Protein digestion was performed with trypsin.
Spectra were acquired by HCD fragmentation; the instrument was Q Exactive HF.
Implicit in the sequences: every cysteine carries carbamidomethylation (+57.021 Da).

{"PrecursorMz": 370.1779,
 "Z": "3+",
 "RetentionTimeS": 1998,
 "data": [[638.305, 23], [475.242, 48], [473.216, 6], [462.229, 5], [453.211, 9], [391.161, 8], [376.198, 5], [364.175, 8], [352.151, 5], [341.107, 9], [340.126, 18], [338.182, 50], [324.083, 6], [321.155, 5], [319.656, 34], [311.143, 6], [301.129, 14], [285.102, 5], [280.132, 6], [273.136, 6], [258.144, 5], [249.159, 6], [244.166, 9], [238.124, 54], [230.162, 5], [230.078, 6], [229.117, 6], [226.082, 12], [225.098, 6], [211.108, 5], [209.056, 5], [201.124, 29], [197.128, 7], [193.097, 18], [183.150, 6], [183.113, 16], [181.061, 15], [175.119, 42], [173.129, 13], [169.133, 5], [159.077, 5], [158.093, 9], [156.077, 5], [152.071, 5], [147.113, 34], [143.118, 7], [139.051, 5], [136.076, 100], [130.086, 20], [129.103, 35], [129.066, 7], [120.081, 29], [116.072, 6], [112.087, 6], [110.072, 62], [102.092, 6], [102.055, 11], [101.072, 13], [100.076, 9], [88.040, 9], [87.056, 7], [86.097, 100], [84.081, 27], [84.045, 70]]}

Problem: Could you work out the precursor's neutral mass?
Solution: It is 1107.512 Da, since (m/z − 1.00728) × 3 gives that value.

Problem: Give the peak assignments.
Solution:
86.097,immonium L/I
136.076,immonium Y
84.045,immonium Q-NH3
110.072,immonium H
238.124,y3++
338.182,y2
475.242,y3
175.119,y1
319.656,y4++
201.124,int DL-CO
638.305,y4
340.126,b3-H2O
301.129,int YH
101.072,a1
226.082,b2-NH3
453.211,b4-H2O
341.107,b3-NH3
158.093,y1-NH3
88.040,immonium D
364.175,prec-H2O+++
87.056,immonium N
273.136,int YH-CO
225.098,b2-H2O
112.087,immonium R-NH3
311.143,y4-NH3++
229.117,int DL
230.078,int ND
321.155,y2-NH3
376.198,y5++

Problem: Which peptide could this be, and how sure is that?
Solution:
1) QNDLYHYR 99%

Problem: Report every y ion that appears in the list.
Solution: y1, y2, y3, y4 and y5.

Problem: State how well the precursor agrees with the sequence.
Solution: The deviation from the calculated m/z of 370.1772 is +1.9 ppm.

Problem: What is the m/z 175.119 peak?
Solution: The peak at m/z 175.119 is the ion y1, which here means the last residue (R), charge 1+.